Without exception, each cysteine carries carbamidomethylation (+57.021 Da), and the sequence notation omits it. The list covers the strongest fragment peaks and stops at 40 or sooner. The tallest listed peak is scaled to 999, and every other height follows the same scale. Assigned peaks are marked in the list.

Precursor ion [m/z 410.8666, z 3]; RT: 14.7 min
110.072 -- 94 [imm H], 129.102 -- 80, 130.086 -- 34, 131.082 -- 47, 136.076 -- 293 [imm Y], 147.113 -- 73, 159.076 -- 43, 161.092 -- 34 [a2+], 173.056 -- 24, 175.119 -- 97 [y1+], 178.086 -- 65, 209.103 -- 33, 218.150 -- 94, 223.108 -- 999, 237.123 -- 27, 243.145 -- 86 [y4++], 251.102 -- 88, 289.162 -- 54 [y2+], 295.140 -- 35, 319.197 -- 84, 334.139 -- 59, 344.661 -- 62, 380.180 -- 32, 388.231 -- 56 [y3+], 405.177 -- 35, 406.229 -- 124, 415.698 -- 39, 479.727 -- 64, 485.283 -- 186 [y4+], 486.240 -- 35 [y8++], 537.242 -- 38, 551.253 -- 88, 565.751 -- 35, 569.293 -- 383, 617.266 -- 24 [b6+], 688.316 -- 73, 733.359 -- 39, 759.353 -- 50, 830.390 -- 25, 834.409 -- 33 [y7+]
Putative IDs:
- TSAHGYEPVNR [99%]
Mods: none | Molecular formula: C52H79N17O18 | Theoretical neutral mass: 1229.5789 Da | Precursor mass error: -0.8 ppm | Matched intensity: 26% | Cleavages seen: 7 of 10 | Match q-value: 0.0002 | From protein: Protein involved in high osmolarity signaling pathway (A0A0F7SF90) | Species: Phaffia rhodozyma | Order not fixed by the main ion series: T1-A3, G5-Y6

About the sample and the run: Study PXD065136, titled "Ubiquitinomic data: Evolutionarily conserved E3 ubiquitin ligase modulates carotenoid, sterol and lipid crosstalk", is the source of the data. The biological source of the sample is Phaffia rhodozyma. Proteins were extracted from 12 h cultures in urea buffer, alkylated with iodoacetamide, digested with trypsin and desalted on C18. K-ε-GG peptides were enriched by antibody. Analysis used nanoLC C18 on a Q Exactive HF-X in positive mode, DDA top20 with HCD. Digestion: trypsin. Fragmentation by HCD; spectra measured on Q Exactive HF-X.